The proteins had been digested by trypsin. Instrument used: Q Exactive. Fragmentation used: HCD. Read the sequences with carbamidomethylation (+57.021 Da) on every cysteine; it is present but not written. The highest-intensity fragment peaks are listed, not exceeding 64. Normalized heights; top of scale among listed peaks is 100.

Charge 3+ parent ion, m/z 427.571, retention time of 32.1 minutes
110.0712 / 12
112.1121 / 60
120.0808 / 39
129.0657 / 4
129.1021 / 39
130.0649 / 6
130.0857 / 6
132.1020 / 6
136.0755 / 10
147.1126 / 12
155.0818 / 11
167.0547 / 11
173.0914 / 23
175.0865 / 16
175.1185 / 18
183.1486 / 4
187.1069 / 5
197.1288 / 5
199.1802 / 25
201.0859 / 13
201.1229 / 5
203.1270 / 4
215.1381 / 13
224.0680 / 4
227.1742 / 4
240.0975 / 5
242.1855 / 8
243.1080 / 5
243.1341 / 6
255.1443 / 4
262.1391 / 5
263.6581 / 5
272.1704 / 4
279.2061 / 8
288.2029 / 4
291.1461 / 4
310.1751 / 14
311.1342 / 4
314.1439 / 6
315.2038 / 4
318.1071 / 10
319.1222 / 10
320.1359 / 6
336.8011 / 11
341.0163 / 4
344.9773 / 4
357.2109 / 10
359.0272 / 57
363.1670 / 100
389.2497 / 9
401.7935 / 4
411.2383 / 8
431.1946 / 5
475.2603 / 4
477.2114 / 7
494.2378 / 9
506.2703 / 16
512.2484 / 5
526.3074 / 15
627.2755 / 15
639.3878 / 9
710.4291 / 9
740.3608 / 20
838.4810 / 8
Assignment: AELEQALHTLR, probability 99%
PTMs: none | Formula: C55H93N17O18 | Share of listed intensity explained: 18% | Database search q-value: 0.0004 | Observed mass: 1279.691 Da | Residues the ladder does not order: A1-E2, L3-E4
Fragment assignments: 110.0712 = Imm-H, 173.0914 = a2, 175.1185 = y1, 201.0859 = b2, 255.1443 = y4-NH3++, 263.6581 = y4++, 288.2029 = y2, 389.2497 = y3, 411.2383 = y7-NH3++, 475.2603 = y8-H2O++, 526.3074 = y4, 639.3878 = y5, 710.4291 = y6, 838.4810 = y7